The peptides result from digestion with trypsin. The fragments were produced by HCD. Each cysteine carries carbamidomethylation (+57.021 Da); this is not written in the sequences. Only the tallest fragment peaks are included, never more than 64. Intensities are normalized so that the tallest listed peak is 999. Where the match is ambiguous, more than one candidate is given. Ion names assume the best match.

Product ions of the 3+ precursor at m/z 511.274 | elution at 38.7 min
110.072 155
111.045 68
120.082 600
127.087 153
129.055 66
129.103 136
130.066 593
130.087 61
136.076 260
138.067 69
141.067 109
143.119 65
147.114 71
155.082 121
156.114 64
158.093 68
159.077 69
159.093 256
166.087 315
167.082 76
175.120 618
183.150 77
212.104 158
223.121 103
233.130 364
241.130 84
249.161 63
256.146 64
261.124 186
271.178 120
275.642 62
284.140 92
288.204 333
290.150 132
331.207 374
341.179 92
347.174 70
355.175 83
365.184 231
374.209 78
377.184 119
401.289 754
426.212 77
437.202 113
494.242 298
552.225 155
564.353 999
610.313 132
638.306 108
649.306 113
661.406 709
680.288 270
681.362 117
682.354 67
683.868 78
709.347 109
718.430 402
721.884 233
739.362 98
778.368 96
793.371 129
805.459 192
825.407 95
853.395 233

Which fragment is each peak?
y1 +R at 175.12, y2 +L at 288.20, y3 +I at 401.29, y4 +Y at 564.35, y5 +P at 661.41, y5++ at 331.21, y6 +G at 718.43, y7 +S at 805.46, y1-NH3 at 158.09, y2-NH3 at 271.18, y12-H2O++ at 721.88, b4-H2O at 426.21, b6-H2O at 709.35, b6-H2O++ at 355.18, b8-H2O at 853.40, a2 at 159.08, GP-CO internal at 127.09, GP internal at 155.08, PY-CO internal at 233.13, PW-CO internal at 256.15, PY internal at 261.12, PW internal at 284.14, PYI internal at 374.21, imm Y at 136.08, imm W at 159.09

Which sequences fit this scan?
{"ADTRPWSGPYILR": 0.99}

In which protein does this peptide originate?
L-dopachrome tautomerase (DCT, P40126), residues 66 to 78.

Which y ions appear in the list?
y1, y2, y3, y4, y5, y6 and y7.